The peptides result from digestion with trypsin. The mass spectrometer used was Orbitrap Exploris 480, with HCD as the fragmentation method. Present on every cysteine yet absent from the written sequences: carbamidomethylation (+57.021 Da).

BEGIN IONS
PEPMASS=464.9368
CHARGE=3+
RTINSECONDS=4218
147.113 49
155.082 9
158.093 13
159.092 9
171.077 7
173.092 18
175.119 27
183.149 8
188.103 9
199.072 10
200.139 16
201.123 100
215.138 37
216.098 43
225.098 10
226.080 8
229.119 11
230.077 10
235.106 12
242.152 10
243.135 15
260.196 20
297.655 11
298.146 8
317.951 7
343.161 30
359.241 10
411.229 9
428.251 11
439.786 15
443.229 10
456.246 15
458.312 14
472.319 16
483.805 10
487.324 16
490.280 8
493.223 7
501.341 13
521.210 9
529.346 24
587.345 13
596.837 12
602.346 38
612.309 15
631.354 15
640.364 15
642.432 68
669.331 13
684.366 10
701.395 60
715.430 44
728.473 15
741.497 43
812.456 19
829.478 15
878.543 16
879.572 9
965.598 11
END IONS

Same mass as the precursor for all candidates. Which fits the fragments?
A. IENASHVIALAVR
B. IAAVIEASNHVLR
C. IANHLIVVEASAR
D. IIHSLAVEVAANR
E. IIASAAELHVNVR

Answer: A (IENASHVIALAVR). Ion matches (b and y): 10 for A, 2 for B, 2 for C, 2 for D and 2 for E.

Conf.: 99%
What each peak is: 158.093 -> y1-NH3; 175.119 -> y1; 215.138 -> a2; 243.135 -> b2; 439.786 -> y8++; 458.312 -> y4; 529.346 -> y5; 631.354 -> y12-H2O++; 640.364 -> y12++; 642.432 -> y6; 741.497 -> y7; 878.543 -> y8; 965.598 -> y9